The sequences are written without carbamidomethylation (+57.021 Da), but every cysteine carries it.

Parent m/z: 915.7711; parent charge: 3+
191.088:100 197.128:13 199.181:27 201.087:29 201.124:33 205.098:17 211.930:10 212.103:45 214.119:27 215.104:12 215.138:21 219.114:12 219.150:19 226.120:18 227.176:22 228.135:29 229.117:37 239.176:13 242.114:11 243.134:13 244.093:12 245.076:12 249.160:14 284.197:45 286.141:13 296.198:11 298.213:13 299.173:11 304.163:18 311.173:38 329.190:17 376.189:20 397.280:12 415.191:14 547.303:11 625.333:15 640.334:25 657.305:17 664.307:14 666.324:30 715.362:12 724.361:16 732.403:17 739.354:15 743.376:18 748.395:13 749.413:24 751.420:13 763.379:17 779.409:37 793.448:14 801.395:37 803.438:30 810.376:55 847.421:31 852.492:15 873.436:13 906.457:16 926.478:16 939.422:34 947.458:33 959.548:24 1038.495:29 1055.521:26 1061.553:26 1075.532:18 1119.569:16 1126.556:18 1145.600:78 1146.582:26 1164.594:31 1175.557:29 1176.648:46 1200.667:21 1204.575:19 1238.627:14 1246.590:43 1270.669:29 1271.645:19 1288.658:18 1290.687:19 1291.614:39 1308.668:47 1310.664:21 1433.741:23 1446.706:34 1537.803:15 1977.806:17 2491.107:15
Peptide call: GFAEAESDGIVQISTGGAEFLGGQYNK - 0.60
Observed mass: 2744.291 Da
Fragment annotation: {"205.10": "b2", "666.32": "y6", "779.41": "y7", "926.48": "y8", "1038.50": "y9-NH3", "1055.52": "y9", "1126.56": "y10"}

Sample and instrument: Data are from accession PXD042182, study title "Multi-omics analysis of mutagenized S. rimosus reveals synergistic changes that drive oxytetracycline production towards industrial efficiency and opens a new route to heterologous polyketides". The sample was prepared from Streptomyces rimosus subsp. rimosus. Conditions of this sample: material: cells. The proteins were cleaved with trypsin. Instrument = Q Exactive HF. Fragment peaks have been charge-reduced to 1+ wherever their charge could be determined.